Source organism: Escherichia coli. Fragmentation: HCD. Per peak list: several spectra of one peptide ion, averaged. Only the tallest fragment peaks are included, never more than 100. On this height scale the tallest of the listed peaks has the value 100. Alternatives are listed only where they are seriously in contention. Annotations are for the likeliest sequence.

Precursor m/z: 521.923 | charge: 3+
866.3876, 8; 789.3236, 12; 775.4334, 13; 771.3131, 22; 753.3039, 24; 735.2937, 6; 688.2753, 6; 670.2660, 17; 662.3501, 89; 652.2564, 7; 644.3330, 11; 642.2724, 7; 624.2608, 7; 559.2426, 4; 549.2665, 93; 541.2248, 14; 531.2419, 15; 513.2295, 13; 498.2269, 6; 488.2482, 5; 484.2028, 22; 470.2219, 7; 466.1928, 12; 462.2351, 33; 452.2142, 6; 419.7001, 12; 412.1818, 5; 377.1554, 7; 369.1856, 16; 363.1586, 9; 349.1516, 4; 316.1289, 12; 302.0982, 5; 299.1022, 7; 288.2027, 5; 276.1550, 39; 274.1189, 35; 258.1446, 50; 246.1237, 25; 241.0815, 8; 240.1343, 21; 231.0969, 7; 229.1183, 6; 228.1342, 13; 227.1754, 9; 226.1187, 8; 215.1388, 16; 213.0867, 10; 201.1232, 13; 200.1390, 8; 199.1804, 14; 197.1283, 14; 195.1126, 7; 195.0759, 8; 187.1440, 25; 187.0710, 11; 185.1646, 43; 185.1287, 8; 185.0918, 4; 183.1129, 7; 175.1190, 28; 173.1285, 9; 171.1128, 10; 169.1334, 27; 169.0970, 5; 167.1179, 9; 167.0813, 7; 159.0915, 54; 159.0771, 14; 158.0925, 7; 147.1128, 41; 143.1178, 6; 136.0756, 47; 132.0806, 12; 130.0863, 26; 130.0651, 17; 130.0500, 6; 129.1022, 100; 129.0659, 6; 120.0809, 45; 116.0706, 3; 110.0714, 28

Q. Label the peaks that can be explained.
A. {"147.1128": "y1", "276.1550": "y2", "462.2351": "y3", "549.2665": "y4", "662.3501": "y5", "775.4334": "y6", "688.2753": "b6", "789.3236": "b7", "129.1022": "y1-H2O", "130.0863": "y1-NH3", "258.1446": "y2-H2O", "644.3330": "y5-H2O", "241.0815": "b2-H2O", "185.0918": "b3-H2O^2+", "484.2028": "b4-H2O", "541.2248": "b5-H2O", "670.2660": "b6-H2O", "771.3131": "b7-H2O", "231.0969": "a2", "159.0771": "int(GE-CO)", "173.1285": "int(IS-CO)", "183.1129": "int(IS-H2O)", "187.0710": "int(GE)", "187.1440": "int(TI-CO)", "197.1283": "int(TI-H2O)", "199.1804": "int(II-CO)", "201.1232": "int(IS)", "215.1388": "int(TI)", "227.1754": "int(II)", "246.1237": "int(SW-CO)", "274.1189": "int(SW)", "302.0982": "int(DGE)", "316.1289": "int(WE)", "159.0915": "imm. W"}

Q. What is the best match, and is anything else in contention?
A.
1. EEKDGETIISWEK (prob. 0.99)

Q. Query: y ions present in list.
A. y1, y2, y3, y4, y5 and y6.

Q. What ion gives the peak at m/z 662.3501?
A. m/z 662.3501 is labelled y5, which refers to the last 5 residues (ISWEK), charge 1+.

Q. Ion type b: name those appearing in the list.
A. b6 and b7.